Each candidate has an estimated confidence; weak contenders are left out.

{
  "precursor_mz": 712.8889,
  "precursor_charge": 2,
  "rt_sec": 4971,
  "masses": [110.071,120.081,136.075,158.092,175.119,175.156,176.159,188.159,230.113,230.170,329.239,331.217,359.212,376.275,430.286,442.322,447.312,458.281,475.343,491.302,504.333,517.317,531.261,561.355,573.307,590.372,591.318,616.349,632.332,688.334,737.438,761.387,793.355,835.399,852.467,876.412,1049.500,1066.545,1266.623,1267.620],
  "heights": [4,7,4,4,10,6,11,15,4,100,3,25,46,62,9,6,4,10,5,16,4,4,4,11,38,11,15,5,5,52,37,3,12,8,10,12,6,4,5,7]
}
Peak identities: y1 +K(tmt) = 376.275, y2 +D = 491.302, y3 +V = 590.372, y4 +F = 737.438, y5 +N(deam) = 852.467, b1 +(tmt)-E = 359.212, b2 +V = 458.281, b3 +D = 573.307, b4 +N(deam) = 688.334, b5 +F = 835.399, b7 +VD = 1049.500, a1 = 331.217, a2 = 430.286, F immonium = 120.081, intact tag = 230.170
Candidate peptides: {"(tmt)-EVDN(deam)FVDK(tmt)": "firm, 99%"}
Mods: a TMT 6/10/11-plex tag on the N-terminus, deamidation on N4 and a TMT 6/10/11-plex tag on K8 | Intensity explained: 72% | Bonds covered: 7 of 7 | Protein match: Coatomer subunit delta (ARCN1, P48444) | Location: 234-241 | Taxon: Homo sapiens | Measured neutral mass: 1423.763 Da

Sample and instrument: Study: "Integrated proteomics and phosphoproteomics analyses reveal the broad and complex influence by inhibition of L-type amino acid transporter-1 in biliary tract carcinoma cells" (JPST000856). Sample from Homo sapiens. The sample: strain: KKU-213; material: biliary tract cancer cells; extract: whole proteome. Digested with trypsin. The instrument was Q Exactive.